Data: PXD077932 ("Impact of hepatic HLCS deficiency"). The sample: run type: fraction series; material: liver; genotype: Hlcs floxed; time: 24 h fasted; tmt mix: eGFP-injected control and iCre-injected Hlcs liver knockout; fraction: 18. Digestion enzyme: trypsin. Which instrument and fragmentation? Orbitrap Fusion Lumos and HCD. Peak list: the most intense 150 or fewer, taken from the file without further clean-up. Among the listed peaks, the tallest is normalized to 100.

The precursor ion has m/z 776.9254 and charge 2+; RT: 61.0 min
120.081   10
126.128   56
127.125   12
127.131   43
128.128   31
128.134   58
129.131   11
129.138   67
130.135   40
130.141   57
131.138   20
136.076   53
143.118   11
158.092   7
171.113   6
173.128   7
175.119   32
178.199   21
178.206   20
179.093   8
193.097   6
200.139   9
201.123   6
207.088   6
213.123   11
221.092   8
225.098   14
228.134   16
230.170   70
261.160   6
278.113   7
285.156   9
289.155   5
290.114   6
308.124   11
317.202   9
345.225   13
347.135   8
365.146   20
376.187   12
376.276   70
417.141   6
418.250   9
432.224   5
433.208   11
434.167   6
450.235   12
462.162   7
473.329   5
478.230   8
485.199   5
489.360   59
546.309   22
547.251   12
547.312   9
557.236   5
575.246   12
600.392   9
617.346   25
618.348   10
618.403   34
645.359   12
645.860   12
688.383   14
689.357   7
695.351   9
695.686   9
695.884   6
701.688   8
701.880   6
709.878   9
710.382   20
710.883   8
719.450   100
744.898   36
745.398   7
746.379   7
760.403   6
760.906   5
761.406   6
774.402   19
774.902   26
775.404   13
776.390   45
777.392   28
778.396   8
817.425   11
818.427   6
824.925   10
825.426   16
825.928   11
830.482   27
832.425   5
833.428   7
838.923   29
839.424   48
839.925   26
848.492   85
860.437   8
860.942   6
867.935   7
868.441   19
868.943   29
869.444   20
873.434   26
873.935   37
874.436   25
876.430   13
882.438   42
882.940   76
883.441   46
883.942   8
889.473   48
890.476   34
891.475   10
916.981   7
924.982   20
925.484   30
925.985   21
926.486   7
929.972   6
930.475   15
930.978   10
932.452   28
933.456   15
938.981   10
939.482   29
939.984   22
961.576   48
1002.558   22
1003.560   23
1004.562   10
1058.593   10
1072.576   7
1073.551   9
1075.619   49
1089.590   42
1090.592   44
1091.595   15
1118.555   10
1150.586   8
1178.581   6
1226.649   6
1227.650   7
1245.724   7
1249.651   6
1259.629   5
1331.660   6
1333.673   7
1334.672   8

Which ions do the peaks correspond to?
719.450: y4, 848.492: y5, 376.276: y1, 230.170: intact tag, 129.138: reporter, 489.360: y2, 128.134: reporter, 130.141: reporter, 126.128: reporter, 136.076: imm(Y), 1075.619: y7, 961.576: y6, 127.131: reporter, 130.135: reporter, 618.403: y3, 128.128: reporter, 830.482: y5-H2O, 365.146: b4, 131.138: reporter, 127.125: reporter, 575.246: b6-NH3, 450.235: a5, 308.124: b3, 129.131: reporter, 1058.593: y7-NH3, 600.392: y3-H2O, 285.156: GLN internal, 347.135: b4-H2O, 478.230: b5, 1245.724: y9, 278.113: GYG internal, 290.114: b3-H2O

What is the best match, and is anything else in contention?
1. SGYGLNLETELK[TMT6plex], 0.99

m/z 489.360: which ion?
At m/z 489.360 the ion is y2, which denotes the last 2 residues (LK), charge 1+.